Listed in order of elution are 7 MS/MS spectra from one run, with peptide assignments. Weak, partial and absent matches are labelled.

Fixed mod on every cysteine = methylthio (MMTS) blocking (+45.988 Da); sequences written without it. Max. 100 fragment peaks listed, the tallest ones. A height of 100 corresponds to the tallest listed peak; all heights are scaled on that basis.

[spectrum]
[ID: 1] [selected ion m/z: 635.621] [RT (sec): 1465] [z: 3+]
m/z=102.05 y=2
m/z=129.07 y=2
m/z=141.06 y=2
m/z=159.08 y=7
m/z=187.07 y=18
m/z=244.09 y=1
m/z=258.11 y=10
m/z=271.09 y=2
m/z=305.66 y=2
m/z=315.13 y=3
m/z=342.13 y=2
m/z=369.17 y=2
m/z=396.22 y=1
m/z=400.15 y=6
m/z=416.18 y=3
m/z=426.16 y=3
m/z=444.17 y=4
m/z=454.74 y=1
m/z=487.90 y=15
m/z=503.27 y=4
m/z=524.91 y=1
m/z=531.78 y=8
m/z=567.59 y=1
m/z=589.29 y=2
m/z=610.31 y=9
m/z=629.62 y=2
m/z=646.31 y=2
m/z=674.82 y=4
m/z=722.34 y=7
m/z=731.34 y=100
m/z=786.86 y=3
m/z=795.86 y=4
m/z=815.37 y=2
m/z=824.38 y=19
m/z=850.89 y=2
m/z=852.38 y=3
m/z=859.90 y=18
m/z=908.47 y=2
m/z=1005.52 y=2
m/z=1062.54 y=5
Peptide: GEAGEP(ox)GNDGPP(ox)GKP(ox)GAHGR
Confidence: likely
Precursor neutral mass: 1903.841 Da
Ions assigned: y6 610.31, y6++ 305.66, y9 908.47, y9++ 454.74, y10 1005.52, y10++ 503.27, y11 1062.54, y11++ 531.78, y12++ 589.29, y13++ 646.31, y14++ 674.82, y15++ 731.34, y16++ 795.86, y17++ 824.38, y18++ 859.90, b2 187.07, b3 258.11, b4 315.13, b5 444.17, y15-H2O++ 722.34, y16-H2O++ 786.86, y17-H2O++ 815.37, y18-H2O++ 850.89, b5-H2O 426.16, a2 159.08, a5 416.18, p-H2O+++ 629.62, P(ox)GND internal 400.15, imm E 102.05

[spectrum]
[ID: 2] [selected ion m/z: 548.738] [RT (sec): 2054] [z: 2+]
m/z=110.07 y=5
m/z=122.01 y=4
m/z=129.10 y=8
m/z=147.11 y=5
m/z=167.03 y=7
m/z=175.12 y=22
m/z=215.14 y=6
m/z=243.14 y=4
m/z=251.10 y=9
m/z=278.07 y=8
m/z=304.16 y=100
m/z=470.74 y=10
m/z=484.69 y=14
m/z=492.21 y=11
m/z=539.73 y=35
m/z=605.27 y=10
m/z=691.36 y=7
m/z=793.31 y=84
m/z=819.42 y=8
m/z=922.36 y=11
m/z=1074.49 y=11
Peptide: KPEDWDER with a sodium ion in place of a proton (+21.982 Da) (unlocalised)
Confidence: probable
Species: Heligmosomoides polygyrus | Precursor neutral mass: 1095.461 Da
Ions assigned: y1 175.12, y2 304.16, y4 605.27, y7++ 484.69, b4 492.21, b6 793.31, b7 922.36, p-H2O++ 539.73

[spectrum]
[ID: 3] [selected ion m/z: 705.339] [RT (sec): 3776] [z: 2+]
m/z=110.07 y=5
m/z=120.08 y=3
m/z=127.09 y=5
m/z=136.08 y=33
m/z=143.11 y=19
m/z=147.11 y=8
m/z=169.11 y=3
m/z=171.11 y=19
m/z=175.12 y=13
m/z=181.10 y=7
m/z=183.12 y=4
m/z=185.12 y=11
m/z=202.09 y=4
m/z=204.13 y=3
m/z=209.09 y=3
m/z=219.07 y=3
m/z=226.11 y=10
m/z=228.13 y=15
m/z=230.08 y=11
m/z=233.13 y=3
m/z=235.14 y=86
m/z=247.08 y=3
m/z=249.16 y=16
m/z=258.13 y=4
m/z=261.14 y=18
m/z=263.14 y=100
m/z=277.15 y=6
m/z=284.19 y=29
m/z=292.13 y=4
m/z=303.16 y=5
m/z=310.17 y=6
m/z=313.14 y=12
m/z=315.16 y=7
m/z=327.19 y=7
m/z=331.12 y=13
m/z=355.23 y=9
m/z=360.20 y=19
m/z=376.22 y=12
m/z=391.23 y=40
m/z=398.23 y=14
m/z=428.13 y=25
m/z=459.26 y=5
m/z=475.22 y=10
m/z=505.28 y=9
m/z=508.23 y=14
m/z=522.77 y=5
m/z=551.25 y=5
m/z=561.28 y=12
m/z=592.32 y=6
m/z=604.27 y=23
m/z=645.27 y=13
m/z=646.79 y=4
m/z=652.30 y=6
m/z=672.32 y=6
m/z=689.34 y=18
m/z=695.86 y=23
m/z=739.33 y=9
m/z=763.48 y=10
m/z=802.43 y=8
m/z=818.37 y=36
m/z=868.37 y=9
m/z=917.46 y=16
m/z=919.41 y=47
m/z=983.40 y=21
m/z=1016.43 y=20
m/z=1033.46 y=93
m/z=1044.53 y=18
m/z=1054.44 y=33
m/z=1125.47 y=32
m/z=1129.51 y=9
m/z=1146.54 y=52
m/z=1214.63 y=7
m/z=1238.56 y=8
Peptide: GILAADESTGSMEK isolated at M+1
Confidence: probable
PTMs: none | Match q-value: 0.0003 | Precursor neutral mass: 1408.663 Da (M+1 peak)
Ions assigned: y5 551.25, y6 652.30, y7 739.33, y8 868.37, y9 983.40, y10 1054.44, y11 1125.47, y12 1238.56, b2 171.11, b3 284.19, b4 355.23

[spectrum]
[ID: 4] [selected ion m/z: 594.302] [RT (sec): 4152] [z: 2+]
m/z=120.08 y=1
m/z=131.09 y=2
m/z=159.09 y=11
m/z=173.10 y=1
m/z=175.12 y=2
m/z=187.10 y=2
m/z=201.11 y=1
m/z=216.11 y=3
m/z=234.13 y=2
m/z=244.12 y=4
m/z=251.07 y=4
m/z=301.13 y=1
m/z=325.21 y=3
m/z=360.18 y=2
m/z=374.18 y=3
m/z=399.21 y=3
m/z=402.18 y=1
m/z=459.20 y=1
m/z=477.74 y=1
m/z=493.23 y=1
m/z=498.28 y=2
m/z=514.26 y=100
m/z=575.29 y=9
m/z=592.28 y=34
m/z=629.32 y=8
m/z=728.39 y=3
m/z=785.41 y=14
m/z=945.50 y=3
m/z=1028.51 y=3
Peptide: SAGWGVMVSHR isolated at M+1
Confidence: probable
PTMs: none | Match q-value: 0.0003 | Species: Heligmosomoides polygyrus | Precursor neutral mass: 1186.589 Da (M+1 peak)
Ions assigned: y1 175.12, y3 399.21, y4 498.28, y5 629.32, y6 728.39, y7 785.41, y9 1028.51, b4 402.18, b5 459.20, y8-NH3++ 477.74, a4 374.18, GWG internal 301.13, imm W 159.09

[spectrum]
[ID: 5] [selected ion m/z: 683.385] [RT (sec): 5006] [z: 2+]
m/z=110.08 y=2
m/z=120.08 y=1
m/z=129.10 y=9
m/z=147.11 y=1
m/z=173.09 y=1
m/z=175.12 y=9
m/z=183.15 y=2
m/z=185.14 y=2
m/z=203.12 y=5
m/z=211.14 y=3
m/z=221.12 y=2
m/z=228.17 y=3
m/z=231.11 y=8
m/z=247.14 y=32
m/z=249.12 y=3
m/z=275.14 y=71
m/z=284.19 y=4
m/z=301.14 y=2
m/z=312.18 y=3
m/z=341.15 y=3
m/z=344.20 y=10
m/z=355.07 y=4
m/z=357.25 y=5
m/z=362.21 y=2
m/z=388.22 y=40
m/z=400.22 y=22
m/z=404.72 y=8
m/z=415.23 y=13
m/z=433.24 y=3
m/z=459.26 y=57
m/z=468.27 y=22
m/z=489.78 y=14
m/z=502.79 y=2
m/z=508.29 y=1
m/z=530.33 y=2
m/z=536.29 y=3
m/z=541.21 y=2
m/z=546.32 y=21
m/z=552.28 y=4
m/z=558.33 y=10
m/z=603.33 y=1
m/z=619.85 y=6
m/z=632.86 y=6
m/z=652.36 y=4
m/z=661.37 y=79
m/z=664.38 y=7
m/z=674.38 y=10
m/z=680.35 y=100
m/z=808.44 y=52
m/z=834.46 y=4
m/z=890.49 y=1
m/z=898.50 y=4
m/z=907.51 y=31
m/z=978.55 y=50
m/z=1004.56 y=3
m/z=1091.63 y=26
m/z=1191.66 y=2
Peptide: (+26)-TFIAVKPDGVHR
Confidence: probable
PTMs: an acetaldehyde adduct on the N-terminus | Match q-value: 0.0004 | Species: Heligmosomoides polygyrus | Precursor neutral mass: 1364.755 Da
Ions assigned: y1 175.12, y2 312.18, y4 468.27, y6 680.35, y7 808.44, y7++ 404.72, y8 907.51, y9 978.55, y9++ 489.78, y10 1091.63, y10++ 546.32, y11++ 619.85, b2 275.14, b3 388.22, b4 459.26, b5 558.33, b8 898.50, b11 1191.66, y8-NH3 890.49, a2 247.14, a5 530.33, p-H2O++ 674.38, VK internal 228.17, imm F 120.08

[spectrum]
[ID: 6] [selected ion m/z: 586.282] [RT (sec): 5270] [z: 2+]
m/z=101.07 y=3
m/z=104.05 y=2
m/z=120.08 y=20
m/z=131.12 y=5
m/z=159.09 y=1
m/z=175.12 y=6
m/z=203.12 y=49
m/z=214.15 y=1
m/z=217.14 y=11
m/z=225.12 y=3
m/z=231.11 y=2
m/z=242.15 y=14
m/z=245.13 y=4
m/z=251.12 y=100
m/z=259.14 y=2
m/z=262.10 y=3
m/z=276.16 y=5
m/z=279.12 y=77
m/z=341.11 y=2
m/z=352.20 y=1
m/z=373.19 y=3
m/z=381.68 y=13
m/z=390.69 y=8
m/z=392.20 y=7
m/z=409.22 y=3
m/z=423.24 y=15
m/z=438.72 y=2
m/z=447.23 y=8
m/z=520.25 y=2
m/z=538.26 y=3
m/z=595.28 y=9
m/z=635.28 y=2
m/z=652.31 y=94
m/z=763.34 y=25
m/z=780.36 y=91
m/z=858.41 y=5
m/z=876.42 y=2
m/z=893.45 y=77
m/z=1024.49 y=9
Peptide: FMIQGGDFTR
Confidence: confident
PTMs: none | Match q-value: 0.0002 | Precursor neutral mass: 1170.549 Da
Ions assigned: y1 175.12, y3 423.24, y4 538.26, y5 595.28, y6 652.31, y7 780.36, y7++ 390.69, y8 893.45, y8++ 447.23, y9 1024.49, b2 279.12, b3 392.20, b4 520.25, y2-NH3 259.14, y6-NH3 635.28, y7-NH3 763.34, y7-H2O++ 381.68, y8-NH3 876.42, y8-NH3++ 438.72, a2 251.12, IQ-CO internal 214.15, MI-CO internal 217.14, IQ internal 242.15, MI internal 245.13, MIQ internal 373.19, imm Q 101.07, imm M 104.05, imm F 120.08

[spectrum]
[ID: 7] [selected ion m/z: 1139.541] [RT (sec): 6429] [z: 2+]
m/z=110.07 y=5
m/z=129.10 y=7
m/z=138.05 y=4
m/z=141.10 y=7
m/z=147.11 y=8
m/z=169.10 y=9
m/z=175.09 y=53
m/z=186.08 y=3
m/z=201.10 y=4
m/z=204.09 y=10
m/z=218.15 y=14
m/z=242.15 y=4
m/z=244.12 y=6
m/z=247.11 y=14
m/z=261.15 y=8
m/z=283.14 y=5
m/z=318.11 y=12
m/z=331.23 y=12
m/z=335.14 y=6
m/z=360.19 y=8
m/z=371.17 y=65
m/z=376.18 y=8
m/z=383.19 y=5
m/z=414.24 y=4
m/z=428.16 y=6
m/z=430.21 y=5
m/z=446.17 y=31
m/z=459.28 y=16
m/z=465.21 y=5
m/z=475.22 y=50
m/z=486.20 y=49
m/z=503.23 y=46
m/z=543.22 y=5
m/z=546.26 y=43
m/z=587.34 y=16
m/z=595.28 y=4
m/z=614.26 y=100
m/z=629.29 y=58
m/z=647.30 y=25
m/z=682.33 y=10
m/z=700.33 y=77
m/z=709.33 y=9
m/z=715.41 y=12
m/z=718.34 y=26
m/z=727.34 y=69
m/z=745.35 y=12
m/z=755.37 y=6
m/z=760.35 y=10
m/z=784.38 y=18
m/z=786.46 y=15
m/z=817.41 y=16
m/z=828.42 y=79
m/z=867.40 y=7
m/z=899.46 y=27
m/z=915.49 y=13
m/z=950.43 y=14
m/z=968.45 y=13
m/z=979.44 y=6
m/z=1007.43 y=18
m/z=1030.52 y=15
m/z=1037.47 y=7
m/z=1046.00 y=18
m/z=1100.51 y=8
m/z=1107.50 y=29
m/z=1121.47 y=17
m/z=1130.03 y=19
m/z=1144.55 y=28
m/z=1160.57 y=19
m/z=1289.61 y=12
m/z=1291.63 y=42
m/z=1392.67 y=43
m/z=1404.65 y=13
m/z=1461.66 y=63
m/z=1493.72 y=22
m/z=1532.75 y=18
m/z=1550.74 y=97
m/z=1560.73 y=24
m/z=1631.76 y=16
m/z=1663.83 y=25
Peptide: (+26)-YGLDATAVGDEGGFAPNIQDNK
Confidence: probable
PTMs: an acetaldehyde adduct on the N-terminus | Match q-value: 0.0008 | Species: Heligmosomoides polygyrus | Precursor neutral mass: 2277.067 Da
Ions assigned: y1 147.11, y2 261.15, y3 376.18, y7 828.42, y8 899.46, y11 1160.57, y12 1289.61, y13 1404.65, y14 1461.66, y15 1560.73, y16 1631.76, b2 247.11, b3 360.19, b4 475.22, b5 546.26, b6 647.30, b7 718.34, b8 817.41, y1-H2O 129.10, b6-H2O 629.29, b7-H2O 700.33, APN internal 283.14

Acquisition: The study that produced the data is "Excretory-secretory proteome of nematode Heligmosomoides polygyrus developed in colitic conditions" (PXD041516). Source species: Heligmosomoides polygyrus bakeri. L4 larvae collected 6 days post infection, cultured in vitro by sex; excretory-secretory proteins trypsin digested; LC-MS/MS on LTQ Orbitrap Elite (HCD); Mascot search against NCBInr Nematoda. Protein digestion was performed with trypsin. The spectra were recorded on LTQ Orbitrap Elite.